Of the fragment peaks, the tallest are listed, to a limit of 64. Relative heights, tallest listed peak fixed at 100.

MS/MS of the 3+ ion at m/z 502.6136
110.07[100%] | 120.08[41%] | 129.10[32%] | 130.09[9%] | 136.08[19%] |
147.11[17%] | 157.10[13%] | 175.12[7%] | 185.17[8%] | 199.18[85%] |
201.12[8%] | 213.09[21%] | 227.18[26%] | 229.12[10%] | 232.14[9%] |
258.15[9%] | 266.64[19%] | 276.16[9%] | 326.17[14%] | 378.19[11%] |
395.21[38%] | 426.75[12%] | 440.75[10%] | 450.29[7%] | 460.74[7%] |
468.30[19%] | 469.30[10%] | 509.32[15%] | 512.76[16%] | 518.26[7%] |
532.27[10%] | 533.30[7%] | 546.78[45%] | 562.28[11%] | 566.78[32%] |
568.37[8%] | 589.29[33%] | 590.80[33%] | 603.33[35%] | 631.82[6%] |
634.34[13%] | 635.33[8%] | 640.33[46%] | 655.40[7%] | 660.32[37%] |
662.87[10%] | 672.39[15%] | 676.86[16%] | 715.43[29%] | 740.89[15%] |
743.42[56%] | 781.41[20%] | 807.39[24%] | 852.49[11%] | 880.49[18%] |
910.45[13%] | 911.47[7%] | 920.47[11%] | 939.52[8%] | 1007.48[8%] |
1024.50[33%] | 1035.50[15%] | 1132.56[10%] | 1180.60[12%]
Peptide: IIVGVNEFTKEEK [0.99]
Modified residues: none | Molecular formula: C68H112N16O22 | Mass error: +3.5 ppm | Share of listed intensity explained: 35% | Residues the ladder does not order: K10-E11
What each peak is:
* 120.08 = F immonium
* 129.10 = y1-H2O+
* 130.09 = y1-NH3+
* 147.11 = y1+
* 199.18 = a2+
* 227.18 = b2+
* 258.15 = y2-H2O+
* 276.16 = y2+
* 512.76 = y8++
* 533.30 = y4+
* 562.28 = y9++
* 590.80 = y10++
* 631.82 = y11-NH3++
* 634.34 = y5+
* 640.33 = y11++
* 781.41 = y6+
* 910.45 = y7+
* 1007.48 = y8-NH3+
* 1024.50 = y8+
* 1180.60 = y10+

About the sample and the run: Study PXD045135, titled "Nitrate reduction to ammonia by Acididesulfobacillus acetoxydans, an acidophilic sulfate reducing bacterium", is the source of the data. The analysed material came from Acididesulfobacillus acetoxydans. Proteins were digested with trypsin. Fragmentation was carried out by HCD, with Orbitrap Exploris 480 as the instrument.